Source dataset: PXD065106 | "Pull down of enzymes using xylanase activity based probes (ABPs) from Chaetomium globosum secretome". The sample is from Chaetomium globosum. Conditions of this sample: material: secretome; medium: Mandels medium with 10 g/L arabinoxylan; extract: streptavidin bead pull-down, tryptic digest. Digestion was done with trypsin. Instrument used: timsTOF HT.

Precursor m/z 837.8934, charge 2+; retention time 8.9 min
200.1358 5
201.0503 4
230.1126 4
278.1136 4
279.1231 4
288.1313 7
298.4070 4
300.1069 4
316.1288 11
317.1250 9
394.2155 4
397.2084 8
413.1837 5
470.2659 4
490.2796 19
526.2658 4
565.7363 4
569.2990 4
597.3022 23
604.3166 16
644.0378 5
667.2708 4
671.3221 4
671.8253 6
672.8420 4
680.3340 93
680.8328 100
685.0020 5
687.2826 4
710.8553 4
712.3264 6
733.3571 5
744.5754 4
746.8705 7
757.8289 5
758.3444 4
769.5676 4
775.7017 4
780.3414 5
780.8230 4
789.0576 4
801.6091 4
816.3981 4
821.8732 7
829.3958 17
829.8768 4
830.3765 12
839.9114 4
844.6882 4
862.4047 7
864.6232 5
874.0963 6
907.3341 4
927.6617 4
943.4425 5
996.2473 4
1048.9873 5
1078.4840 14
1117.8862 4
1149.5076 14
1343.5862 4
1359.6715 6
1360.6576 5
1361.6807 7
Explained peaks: 490.2796 y4, 604.3166 y5 +N, 733.3571 y6 +E, 862.4047 y7 +E, 1078.4840 y9 +DT, 1149.5076 y10 +A, 1359.6715 y12 +PL, 680.3340 y12^2, 316.1288 b2 +WE, 413.1837 b3 +P, 526.2658 b4 +L, 597.3022 b5 +A, 712.3264 b6 +D, 671.3221 y12-18^2, 671.8253 y12-17^2, 288.1313 a2, 397.2084 int PLAD, 680.8328 y12^2 M+1
Ranked matches: {"WEPLADTEENPFAR": "99%"}
Formula: C75H107N19O25
Theoretical neutral mass: 1673.7686 Da
Mass error: +2.2 ppm
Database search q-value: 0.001
Residues whose order the peaks leave open: W1-E2, P11-R14